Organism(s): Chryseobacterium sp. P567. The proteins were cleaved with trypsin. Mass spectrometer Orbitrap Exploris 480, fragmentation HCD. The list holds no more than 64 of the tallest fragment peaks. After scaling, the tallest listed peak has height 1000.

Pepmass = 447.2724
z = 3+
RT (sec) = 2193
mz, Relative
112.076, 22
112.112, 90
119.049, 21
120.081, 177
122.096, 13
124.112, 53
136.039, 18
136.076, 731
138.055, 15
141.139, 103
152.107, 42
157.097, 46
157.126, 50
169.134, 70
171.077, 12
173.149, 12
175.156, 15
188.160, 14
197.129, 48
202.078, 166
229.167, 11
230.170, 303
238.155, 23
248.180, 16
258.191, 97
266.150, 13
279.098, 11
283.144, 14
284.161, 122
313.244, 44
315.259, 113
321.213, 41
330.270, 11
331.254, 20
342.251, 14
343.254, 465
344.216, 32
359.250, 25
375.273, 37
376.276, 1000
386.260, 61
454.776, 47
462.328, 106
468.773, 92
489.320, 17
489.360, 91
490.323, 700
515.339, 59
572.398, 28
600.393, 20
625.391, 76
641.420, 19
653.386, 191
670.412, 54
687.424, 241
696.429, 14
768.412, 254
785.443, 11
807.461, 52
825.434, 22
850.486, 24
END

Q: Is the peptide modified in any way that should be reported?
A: Yes, it is modified: a TMT 6/10/11-plex tag on the N-terminus, dehydration on T5 and a TMT 6/10/11-plex tag on K7.

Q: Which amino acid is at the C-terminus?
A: Lysine (K)

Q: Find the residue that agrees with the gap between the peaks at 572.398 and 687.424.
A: The spacing of 115.026 matches aspartate (D), whose residue mass is 115.027.

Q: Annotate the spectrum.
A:
y1 +K[TMT6plex]: 376.276
y2 +I: 489.360
y3 +T[Dehydrated]: 572.398
y4 +D: 687.424
y4++: 344.216
y5 +Y: 850.486
b1 +[TMT6plex]-L: 343.254
b2 +F: 490.323
b3 +Y: 653.386
b4 +D: 768.412
y1-NH3: 359.250
a1: 315.259
a2: 462.328
a3: 625.391
T[Dehydrated]I-CO internal: 169.134
T[Dehydrated]I internal: 197.129
YD internal: 279.098
imm(F): 120.081
imm(Y): 136.076
whole tag: 230.170

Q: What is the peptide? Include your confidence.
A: {"[TMT6plex]-LFYDT[Dehydrated]IK[TMT6plex]": 0.90}

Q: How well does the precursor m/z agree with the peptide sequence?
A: The m/z calculates to 447.2724, so the error is 0.0 ppm.

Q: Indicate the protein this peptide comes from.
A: succinate dehydrogenase (EG352_12545, A0AAD0YW49, Chryseobacterium indologenes), residues 97 to 103 (shared; other genes: 4).